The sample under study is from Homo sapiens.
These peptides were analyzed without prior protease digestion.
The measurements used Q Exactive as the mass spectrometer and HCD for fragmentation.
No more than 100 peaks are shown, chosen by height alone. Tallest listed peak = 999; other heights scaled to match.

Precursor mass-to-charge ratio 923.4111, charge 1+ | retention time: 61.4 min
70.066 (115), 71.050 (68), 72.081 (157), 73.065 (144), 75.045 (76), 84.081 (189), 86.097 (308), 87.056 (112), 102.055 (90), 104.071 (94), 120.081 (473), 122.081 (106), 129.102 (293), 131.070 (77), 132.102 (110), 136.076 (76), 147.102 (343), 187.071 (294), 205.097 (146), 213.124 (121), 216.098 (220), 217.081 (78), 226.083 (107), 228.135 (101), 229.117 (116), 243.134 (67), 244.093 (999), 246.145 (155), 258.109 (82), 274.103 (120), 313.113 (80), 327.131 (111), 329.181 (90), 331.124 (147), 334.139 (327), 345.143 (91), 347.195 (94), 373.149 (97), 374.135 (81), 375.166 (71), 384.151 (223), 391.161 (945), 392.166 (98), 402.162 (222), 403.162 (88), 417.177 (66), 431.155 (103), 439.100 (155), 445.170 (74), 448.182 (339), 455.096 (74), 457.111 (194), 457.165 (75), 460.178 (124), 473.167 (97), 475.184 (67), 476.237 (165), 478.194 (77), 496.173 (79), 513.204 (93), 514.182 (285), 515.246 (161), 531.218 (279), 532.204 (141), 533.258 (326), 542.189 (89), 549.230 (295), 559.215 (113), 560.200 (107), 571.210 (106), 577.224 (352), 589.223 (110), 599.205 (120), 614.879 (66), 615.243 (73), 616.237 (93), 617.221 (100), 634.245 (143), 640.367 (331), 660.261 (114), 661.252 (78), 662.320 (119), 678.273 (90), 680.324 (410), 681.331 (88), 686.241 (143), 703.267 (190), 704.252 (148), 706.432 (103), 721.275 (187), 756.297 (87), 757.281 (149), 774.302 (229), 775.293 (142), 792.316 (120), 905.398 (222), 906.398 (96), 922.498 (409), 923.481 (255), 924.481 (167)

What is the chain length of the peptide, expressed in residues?
A total of 9 residues.

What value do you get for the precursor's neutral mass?
With 1.00728 as the proton mass, (m/z − 1.00728) × 1 = 922.404 Da.

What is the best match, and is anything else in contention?
NEFGEGSAL - 0.99

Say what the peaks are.
m/z 132.102: y1
m/z 347.195: y4
m/z 476.237: y5
m/z 533.258: y6
m/z 680.324: y7
m/z 244.093: b2
m/z 391.161: b3
m/z 448.182: b4
m/z 577.224: b5
m/z 634.245: b6
m/z 721.275: b7
m/z 792.316: b8
m/z 329.181: y4-H2O
m/z 515.246: y6-H2O
m/z 662.320: y7-H2O
m/z 431.155: b4-NH3
m/z 559.215: b5-H2O
m/z 560.200: b5-NH3
m/z 616.237: b6-H2O
m/z 617.221: b6-NH3
m/z 703.267: b7-H2O
m/z 704.252: b7-NH3
m/z 774.302: b8-H2O
m/z 775.293: b8-NH3
m/z 87.056: a1
m/z 216.098: a2
m/z 549.230: a5
m/z 905.398: parent-H2O
m/z 187.071: int GE
m/z 205.097: int FG
m/z 274.103: int EGS
m/z 331.124: int GEGS
m/z 334.139: int EFG
m/z 345.143: int EGSA
m/z 86.097: L/I immonium
m/z 102.055: E immonium
m/z 120.081: F immonium
m/z 392.166: b3 13C
m/z 681.331: y7 13C
m/z 906.398: parent-H2O 13C